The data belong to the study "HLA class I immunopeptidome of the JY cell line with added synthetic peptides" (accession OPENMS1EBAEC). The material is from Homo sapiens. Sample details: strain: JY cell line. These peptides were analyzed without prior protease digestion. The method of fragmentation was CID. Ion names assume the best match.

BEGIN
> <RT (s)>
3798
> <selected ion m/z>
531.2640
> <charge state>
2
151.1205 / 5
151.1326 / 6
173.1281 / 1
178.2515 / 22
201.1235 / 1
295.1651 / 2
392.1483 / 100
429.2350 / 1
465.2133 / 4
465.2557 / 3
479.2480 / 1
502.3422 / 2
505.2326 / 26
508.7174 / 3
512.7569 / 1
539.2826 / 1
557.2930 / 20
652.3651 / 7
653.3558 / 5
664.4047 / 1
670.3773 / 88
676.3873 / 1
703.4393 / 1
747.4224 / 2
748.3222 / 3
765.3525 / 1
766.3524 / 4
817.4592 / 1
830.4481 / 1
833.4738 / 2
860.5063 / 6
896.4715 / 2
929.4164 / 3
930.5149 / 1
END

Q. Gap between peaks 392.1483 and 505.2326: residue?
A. They sit 113.0843 apart, and that matches leucine or isoleucine (L/I) (residue mass 113.0841).

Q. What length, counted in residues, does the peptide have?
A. Residue count: 9.

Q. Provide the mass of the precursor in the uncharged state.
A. The value is 1060.513 Da, the product of (m/z − 1.00728) and 2.

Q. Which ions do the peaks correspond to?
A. 173.1281 is a2; 201.1235 is b2; 392.1483 is y3; 429.2350 is b4; 505.2326 is y4; 539.2826 is b5-H2O; 557.2930 is b5; 652.3651 is b6-H2O; 653.3558 is b6-NH3; 670.3773 is b6; 748.3222 is y6; 896.4715 is b8

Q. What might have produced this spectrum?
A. SLLDQIPEM[Oxidation]
Estimated probability: 0.99

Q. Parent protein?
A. Protein transport protein Sec24C (SEC24C, P53992), residues 600 to 608.

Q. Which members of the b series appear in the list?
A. b2, b4, b5, b6 and b8.